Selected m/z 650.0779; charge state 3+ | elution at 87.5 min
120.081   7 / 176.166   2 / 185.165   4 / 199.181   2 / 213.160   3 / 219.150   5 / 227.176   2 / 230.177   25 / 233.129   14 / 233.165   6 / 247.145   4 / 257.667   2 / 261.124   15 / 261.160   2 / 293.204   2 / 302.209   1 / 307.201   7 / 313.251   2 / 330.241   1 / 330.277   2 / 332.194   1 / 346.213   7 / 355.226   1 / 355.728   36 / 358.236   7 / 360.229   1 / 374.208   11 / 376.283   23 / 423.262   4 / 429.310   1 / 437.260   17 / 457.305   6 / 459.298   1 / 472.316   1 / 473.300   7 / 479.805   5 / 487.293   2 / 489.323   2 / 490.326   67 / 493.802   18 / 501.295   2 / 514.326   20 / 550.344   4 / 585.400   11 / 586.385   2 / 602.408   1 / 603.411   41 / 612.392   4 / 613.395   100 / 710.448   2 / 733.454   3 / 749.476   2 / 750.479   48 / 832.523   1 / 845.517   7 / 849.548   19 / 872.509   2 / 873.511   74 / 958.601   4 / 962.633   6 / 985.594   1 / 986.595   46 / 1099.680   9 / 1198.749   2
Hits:
#1 (tmt)-QVGVPYIIVFLNK(tmt)	near certain
Precursor error: +8.0 ppm | Share of listed intensity explained: 73% | Backbone bonds with an ion: 12 of 12 | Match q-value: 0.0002 | Residues the ladder does not order: none
Labelled peaks: 376.283: y1 +K(tmt), 490.326: y2 +N, 603.411: y3 +L, 302.209: y3 2+, 750.479: y4 +F, 849.548: y5 +V, 962.633: y6 +I, 358.236: b1 +(tmt)-Q, 457.305: b2 +V, 514.326: b3 +G, 613.395: b4 +V, 710.448: b5 +P, 873.511: b6 +Y, 986.595: b7 +I, 1099.680: b8 +I, 1198.749: b9 +V, 472.316: y2-H2O, 473.300: y2-NH3, 585.400: y3-H2O, 586.385: y3-NH3, 733.454: y4-NH3, 832.523: y5-NH3, 330.241: a1, 429.310: a2, 845.517: a6, 958.601: a7, 185.165: int(IV-CO), 199.181: int(II-CO), 213.160: int(IV), 219.150: int(VF-CO), 227.176: int(II), 247.145: int(VF), 120.081: imm. F

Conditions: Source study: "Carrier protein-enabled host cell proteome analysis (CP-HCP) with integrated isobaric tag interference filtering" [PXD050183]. Species sampled: Escherichia coli. Sample conditions: strain: DH5-alpha; material: cell lysate digest; medium: LB broth. Proteolysis was carried out with trypsin. The peptide ions were fragmented by HCD; the mass spectrometer was Orbitrap Fusion.